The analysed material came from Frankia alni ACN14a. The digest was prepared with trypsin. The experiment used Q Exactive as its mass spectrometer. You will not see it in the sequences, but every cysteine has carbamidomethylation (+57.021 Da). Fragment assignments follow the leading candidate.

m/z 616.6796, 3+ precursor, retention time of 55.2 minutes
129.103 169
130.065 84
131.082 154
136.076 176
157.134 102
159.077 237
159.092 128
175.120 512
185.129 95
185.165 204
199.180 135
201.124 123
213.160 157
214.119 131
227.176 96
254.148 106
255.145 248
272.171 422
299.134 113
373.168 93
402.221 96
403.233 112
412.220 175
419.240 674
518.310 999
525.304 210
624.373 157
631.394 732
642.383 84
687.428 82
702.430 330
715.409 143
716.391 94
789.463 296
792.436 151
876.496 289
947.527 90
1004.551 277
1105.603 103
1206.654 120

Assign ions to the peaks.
{"y4": 518.31, "y5": 631.39, "y3": 419.24, "y1": 175.12, "y2": 272.17, "y6": 702.43, "y7": 789.46, "y8": 876.50, "y10": 1004.55, "y2-NH3": 255.15, "b2": 159.08, "b6-H2O": 525.30, "internal LV-CO": 185.17, "b5-H2O": 412.22, "b7-H2O": 624.37, "internal LV": 213.16, "a2": 131.08, "internal LL-CO": 199.18, "internal VT": 201.12, "y12": 1206.65, "b4-H2O": 299.13, "y11": 1105.60, "internal AL-CO": 157.13, "internal LL": 227.18, "internal AL": 185.13, "y9": 947.53, "b7": 642.38}

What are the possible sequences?
* GTGTLLVTTGASSALVFPR	secure